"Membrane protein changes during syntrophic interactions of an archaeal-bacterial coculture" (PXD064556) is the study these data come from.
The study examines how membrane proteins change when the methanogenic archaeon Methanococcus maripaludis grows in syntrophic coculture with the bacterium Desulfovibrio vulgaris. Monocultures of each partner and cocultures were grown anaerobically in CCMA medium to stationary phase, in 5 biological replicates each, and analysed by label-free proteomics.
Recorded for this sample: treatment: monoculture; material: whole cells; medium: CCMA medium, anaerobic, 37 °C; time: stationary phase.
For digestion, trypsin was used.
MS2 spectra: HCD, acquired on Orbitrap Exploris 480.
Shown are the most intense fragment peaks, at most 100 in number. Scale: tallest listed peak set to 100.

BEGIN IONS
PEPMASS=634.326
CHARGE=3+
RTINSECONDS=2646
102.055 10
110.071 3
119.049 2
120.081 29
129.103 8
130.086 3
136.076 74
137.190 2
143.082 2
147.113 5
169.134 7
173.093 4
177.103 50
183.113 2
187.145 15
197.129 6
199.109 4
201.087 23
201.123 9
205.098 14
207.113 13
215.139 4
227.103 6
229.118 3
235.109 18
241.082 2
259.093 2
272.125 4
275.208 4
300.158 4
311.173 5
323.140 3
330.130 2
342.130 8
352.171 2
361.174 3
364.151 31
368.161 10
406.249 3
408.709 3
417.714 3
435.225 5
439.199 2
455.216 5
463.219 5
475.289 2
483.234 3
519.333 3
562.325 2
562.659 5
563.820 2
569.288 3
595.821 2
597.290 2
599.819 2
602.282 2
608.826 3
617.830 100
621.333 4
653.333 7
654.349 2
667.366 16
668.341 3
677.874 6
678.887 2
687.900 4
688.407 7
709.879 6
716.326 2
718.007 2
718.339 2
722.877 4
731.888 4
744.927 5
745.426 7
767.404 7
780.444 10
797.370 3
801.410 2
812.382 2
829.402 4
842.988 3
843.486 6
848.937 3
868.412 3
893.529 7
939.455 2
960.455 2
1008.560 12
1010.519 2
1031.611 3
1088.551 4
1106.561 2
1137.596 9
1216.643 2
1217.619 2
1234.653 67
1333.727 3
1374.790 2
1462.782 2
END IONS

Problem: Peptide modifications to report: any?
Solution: No, there is none to report.

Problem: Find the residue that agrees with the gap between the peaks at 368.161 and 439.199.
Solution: The match is alanine (A): gap 71.038, residue mass 71.037.

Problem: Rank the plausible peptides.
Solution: {"GFYAEVPEDLFNLMKK": "near certain"}

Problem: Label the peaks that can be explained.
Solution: E immonium (102.055), F immonium (120.081), y1-18 (129.103), y1-17 (130.086), Y immonium (136.076), y1 (147.113), int(VP-28) (169.134), int(AE-28) (173.093), a2 (177.103), int(VP) (197.129), int(PE-28) (199.109), int(AE) (201.087), int(EV-28) (201.123), b2 (205.098), int(YA-28) (207.113), int(PE) (227.103), int(EV) (229.118), int(YA) (235.109), y2 (275.208), int(AEV) (300.158), int(PED) (342.130), int(YAE) (364.151), b3 (368.161), y3 (406.249), b4 (439.199), int(EVPE) (455.216), int(YAEV) (463.219), y4 (519.333), int(PEDLF) (602.282), y10-18^2 (608.826), y10^2 (617.830), y11^2 (667.366), int(PEDLFN) (716.326), y12-18^2 (722.877), y12^2 (731.888), y13^2 (767.404), y6 (780.444), y14^2 (848.937), y7 (893.529), y8 (1008.560), y9 (1137.596), y10-18 (1216.643), y10-17 (1217.619), y10 (1234.653), y11 (1333.727)

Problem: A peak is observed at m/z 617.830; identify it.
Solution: The annotation at m/z 617.830 is y10^2, which stands for the last 10 residues (PEDLFNLMKK), charge 2+.